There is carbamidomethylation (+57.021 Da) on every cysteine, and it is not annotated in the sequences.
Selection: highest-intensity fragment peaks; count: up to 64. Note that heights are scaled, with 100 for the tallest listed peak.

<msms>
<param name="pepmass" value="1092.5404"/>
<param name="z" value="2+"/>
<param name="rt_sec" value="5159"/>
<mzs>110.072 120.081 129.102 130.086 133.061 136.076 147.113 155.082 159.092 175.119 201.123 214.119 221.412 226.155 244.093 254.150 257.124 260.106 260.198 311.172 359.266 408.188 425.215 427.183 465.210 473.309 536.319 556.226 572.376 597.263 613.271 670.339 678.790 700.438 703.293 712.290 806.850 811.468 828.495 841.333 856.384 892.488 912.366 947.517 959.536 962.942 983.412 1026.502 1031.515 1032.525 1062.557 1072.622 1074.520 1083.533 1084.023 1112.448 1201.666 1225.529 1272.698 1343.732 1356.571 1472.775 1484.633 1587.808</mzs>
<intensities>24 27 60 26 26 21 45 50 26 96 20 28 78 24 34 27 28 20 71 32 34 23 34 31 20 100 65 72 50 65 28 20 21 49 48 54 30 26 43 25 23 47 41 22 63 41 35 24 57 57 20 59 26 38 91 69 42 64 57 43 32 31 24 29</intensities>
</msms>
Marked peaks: y1 = 147.113; y2 = 260.198; y3 = 359.266; y4 = 473.309; y5 = 572.376; y6 = 700.438; y7 = 828.495; y8 = 959.536; y9 = 1072.622; y10 = 1201.666; y11 = 1272.698; y12 = 1343.732; y13 = 1472.775; y14 = 1587.808; b2 = 155.082; b3 = 254.150; b4 = 311.172; b5 = 425.215; b7 = 597.263; b8 = 712.290; b9 = 841.333; b10 = 912.366; b11 = 983.412; b12 = 1112.448; b13 = 1225.529; b14 = 1356.571; b15 = 1484.633; y1-H2O = 129.102; y1-NH3 = 130.086; y7-NH3 = 811.468; b5-NH3 = 408.188; b6-NH3 = 465.210; a3 = 226.155; parent-H2O++ = 1083.533; parent-NH3++ = 1084.023; int. VN = 214.119; int. QQ = 257.124; int. MQ = 260.106
Peptide matches:
1. PGVGNGDDEAAELMQQVNVLK	0.90
Modified residues: none; Molecular formula: C91H150N26O34S; Calculated monoisotopic mass: 2183.0528 Da; Matched intensity: 63%

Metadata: Sample: Homo sapiens. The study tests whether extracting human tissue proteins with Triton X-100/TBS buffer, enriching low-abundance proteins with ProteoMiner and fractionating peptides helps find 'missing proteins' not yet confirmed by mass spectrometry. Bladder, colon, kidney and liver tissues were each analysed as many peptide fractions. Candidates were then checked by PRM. Conditions of this sample: material: bladder tissue; method: LC-MS/MS, Q Exactive HF. Fragmented by HCD.